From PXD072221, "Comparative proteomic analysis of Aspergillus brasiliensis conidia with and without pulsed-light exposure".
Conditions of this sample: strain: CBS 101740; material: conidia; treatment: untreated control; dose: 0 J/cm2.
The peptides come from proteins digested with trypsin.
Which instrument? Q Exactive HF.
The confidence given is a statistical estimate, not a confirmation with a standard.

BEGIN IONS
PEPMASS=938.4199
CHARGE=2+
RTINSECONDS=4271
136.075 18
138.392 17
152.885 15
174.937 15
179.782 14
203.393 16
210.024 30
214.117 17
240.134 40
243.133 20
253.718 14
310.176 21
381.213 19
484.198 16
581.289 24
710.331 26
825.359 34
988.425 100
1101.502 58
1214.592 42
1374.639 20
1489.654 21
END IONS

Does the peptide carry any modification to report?
Yes. Modification list: carbamidomethylation on C6.

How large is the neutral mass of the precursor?
Take the m/z, subtract 1.00728, multiply what remains by 2, and you get 1874.825 Da.

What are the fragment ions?
310.176 y2 +YK | 381.213 y3 +A | 581.289 y5 +AE | 710.331 y6 +E | 825.359 y7 +D | 988.425 y8 +Y | 1101.502 y9 +L | 1214.592 y10 +L | 1374.639 y11 +C[Carbamidomethyl] | 1489.654 y12 +D | 240.134 b3-H2O | 484.198 b5-H2O | 243.133 int(IE) | 136.075 Imm-Y

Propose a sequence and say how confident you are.
* GSIEDC[Carbamidomethyl]LLYDEAEAYK (confident, 99%)

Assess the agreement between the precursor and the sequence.
Theory gives m/z 938.4195; the error is then +0.4 ppm.

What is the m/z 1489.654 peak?
The identity of the m/z 1489.654 peak is y12: the last 12 residues (DCLLYDEAEAYK), charge 1+.